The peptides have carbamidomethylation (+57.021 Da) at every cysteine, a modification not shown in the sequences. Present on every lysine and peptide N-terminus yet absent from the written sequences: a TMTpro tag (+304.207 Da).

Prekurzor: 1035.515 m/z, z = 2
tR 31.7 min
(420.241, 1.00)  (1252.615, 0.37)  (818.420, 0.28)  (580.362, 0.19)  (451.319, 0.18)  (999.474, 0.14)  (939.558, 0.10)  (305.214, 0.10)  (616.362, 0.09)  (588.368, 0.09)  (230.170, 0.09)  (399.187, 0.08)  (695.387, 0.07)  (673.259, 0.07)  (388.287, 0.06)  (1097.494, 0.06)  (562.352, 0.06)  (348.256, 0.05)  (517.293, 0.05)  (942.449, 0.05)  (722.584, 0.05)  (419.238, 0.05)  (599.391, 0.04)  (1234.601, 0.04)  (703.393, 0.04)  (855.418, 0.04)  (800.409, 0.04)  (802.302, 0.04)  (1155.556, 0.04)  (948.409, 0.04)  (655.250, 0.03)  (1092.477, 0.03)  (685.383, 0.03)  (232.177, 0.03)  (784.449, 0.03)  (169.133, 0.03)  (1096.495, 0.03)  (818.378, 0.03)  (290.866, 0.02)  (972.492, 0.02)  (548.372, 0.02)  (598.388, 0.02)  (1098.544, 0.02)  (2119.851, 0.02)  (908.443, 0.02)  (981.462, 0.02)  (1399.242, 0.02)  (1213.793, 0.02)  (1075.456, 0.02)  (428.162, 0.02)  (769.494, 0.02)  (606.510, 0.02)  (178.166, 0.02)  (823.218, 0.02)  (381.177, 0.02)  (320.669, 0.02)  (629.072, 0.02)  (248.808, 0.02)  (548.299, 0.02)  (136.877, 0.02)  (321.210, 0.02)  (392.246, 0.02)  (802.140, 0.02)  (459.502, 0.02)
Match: DPVSDPGVGSCDEK
ID confidence: confident
Mods: only the fixed ones; Intensity explained: 70%; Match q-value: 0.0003; Protein's organism: Rattus norvegicus; Precursor neutral mass: 2069.015 Da
Explained peaks:
(420.241, 1.00) [b_1]  (1252.615, 0.37) [y_9]  (818.420, 0.28) [b_5]  (580.362, 0.19) [y_2]  (451.319, 0.18) [y_1]  (999.474, 0.14) [y_6]  (939.558, 0.10) [none]  (305.214, 0.10) [whole tag]  (616.362, 0.09) [b_3]  (588.368, 0.09) [a_3]  (230.170, 0.09) [none]  (399.187, 0.08) [int(PVSD)]  (695.387, 0.07) [y_3]  (673.259, 0.07) [none]  (388.287, 0.06) [none]  (1097.494, 0.06) [none]  (562.352, 0.06) [y_2-H2O]  (348.256, 0.05) [none]  (517.293, 0.05) [b_2]  (942.449, 0.05) [y_5]  (722.584, 0.05) [none]  (419.238, 0.05) [none]  (599.391, 0.04) [none]  (1234.601, 0.04) [y_9-H2O]  (703.393, 0.04) [b_4]  (855.418, 0.04) [y_4]  (800.409, 0.04) [b_5-H2O]  (802.302, 0.04) [none]  (1155.556, 0.04) [y_8]  (948.409, 0.04) [none]  (655.250, 0.03) [none]  (1092.477, 0.03) [none]  (685.383, 0.03) [b_4-H2O]  (232.177, 0.03) [none]  (784.449, 0.03) [none]  (169.133, 0.03) [none]  (1096.495, 0.03) [none]  (818.378, 0.03) [none]  (290.866, 0.02) [none]  (972.492, 0.02) [b_7]  (548.372, 0.02) [none]  (598.388, 0.02) [none]  (1098.544, 0.02) [y_7]  (2119.851, 0.02) [none]  (908.443, 0.02) [none]  (981.462, 0.02) [y_6-H2O]  (1399.242, 0.02) [none]  (1213.793, 0.02) [none]  (1075.456, 0.02) [none]  (428.162, 0.02) [none]  (769.494, 0.02) [none]  (606.510, 0.02) [none]  (178.166, 0.02) [none]  (823.218, 0.02) [none]  (381.177, 0.02) [none]  (320.669, 0.02) [none]  (629.072, 0.02) [none]  (248.808, 0.02) [none]  (548.299, 0.02) [none]  (136.877, 0.02) [none]  (321.210, 0.02) [none]  (392.246, 0.02) [a_1]  (802.140, 0.02) [none]  (459.502, 0.02) [none]

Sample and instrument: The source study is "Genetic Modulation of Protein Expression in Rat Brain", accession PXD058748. The material is from Rattus norvegicus. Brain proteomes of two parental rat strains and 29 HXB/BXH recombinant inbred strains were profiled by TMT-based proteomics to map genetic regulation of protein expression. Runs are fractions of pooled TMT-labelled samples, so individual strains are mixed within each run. Experimental condition: material: whole brain. Protease used: trypsin. Setup: Orbitrap Fusion, HCD.